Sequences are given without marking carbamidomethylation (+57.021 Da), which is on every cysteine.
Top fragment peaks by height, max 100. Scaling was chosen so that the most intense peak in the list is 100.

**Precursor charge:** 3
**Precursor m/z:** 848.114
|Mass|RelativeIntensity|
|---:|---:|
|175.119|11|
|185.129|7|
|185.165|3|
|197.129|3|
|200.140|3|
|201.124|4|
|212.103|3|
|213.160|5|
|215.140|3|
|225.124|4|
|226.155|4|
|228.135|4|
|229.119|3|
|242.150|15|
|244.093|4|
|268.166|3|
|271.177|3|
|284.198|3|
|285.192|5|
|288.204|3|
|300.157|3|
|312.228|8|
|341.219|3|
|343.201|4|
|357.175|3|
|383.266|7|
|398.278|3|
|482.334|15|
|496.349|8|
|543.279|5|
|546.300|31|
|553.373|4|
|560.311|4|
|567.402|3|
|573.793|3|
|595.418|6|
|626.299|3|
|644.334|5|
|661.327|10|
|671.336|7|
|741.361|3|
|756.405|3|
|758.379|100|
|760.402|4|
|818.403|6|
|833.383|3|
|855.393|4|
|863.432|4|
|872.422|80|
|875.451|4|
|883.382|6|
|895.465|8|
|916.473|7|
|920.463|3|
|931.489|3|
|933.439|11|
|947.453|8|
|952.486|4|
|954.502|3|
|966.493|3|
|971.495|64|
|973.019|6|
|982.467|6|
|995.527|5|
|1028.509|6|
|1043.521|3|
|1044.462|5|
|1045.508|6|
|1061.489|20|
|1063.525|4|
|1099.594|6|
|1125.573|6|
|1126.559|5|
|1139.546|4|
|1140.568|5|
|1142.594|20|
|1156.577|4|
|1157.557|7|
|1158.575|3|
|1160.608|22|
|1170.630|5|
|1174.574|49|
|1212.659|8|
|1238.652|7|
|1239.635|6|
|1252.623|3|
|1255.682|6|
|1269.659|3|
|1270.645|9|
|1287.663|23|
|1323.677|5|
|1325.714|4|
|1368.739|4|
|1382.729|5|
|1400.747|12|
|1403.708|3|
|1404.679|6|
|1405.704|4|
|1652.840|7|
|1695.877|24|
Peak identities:
175.119: y1
546.300: y5
661.327: y6
758.379: y7
872.422: y8
971.495: y9
1142.594: y10
1255.682: y11
242.150: b2
343.201: b3
543.279: b5
671.336: b6
818.403: b7
947.453: b8
1061.489: b9
1174.574: b10
1287.663: b11
1400.747: b12
741.361: y7-NH3
855.393: y8-NH3
1125.573: y10-NH3
1238.652: y11-NH3
225.124: b2-NH3
1044.462: b9-NH3
1157.557: b10-NH3
1269.659: b11-H2O
1382.729: b12-H2O
1126.559: b20-NH3 2+
200.140: int(NI-CO)
212.103: int(NP)
228.135: int(NI)
244.093: int(EN)
271.177: int(K(carb)V)
285.192: int(LK(carb))
341.219: int(NIL)
357.175: int(ENI)
398.278: int(LLK(carb))
Peptide candidates: {"LQTAEQFENILLK(carb)VNPDGSQVR": "90%"}
Elemental formula: C110H180N32O37
Explained intensity: 62%
Cleavages seen: 16 of 21
Protein match: Multidrug resistance protein MexB (mexB, P52002)
Residues: 240-261
Species: Pseudomonas aeruginosa

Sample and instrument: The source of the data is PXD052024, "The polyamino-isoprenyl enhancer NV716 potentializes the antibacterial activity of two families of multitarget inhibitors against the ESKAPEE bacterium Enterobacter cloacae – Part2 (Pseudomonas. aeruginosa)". The sample originates from Pseudomonas aeruginosa BWHPSA046. The sample: strain: PAO1; material: total cell lysate; extract: streptavidin enrichment of desthiobiotin-clicked proteins. The sample was digested using trypsin. The spectra were recorded on Q Exactive Plus. Fragment m/z values are singly charged equivalents where a charge could be assigned, and as recorded otherwise.